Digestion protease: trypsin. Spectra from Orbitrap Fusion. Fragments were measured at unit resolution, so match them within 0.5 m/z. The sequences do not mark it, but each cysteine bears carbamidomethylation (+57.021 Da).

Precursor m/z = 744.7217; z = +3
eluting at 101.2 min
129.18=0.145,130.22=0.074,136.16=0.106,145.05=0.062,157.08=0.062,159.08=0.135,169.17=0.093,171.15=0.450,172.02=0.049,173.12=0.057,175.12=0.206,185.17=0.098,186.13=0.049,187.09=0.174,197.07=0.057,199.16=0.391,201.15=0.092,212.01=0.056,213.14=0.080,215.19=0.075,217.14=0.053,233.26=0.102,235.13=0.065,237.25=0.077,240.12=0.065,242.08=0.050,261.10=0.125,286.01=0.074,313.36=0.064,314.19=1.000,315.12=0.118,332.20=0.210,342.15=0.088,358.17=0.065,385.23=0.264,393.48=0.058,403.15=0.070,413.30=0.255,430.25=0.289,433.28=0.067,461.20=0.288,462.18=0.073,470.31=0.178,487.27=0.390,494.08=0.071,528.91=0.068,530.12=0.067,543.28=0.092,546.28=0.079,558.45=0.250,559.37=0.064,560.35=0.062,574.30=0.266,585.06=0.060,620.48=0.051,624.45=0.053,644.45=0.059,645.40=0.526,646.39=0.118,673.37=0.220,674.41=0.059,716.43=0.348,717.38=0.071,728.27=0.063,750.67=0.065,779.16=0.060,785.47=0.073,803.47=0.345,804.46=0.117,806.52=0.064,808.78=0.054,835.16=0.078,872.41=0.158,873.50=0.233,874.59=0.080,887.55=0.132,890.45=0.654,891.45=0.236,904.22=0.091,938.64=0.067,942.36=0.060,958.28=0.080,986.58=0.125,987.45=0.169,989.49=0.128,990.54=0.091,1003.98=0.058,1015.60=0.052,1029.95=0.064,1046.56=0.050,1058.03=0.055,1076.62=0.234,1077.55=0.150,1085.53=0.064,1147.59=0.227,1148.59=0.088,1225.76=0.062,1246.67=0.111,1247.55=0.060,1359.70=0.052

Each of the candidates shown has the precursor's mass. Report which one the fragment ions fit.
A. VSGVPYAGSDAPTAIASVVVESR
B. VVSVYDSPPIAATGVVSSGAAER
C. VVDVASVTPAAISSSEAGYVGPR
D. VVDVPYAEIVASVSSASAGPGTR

D
Looking at matched b and y ions, we get 4 for A, 8 for B, 6 for C and 22 for D.

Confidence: 0.99
Explained peaks: imm. Y 136.16, y1-H2O 157.08, a2 171.15, y1 175.12, b2 199.16, b3 314.19, a4 385.23, b4 413.30, y4 430.25, y5-NH3 470.31, y5 487.27, b10++ 543.28, y6 558.45, y6 isotope 559.37, y13++ 574.30, y7 645.40, y7 isotope 646.39, b6 673.37, b6 isotope 674.41, y8 716.43, y8 isotope 717.38, y9 803.47, y9 isotope 804.46, y10-H2O 872.41, b8 or b18++ 873.50, y10 890.45, y10 isotope 891.45, b9 986.58, y11 989.49, y11 isotope 990.54, y12 1076.62, y12 isotope 1077.55, b10 1085.53, y13 1147.59, y13 isotope 1148.59, y14 1246.67, y14 isotope 1247.55, y15 1359.70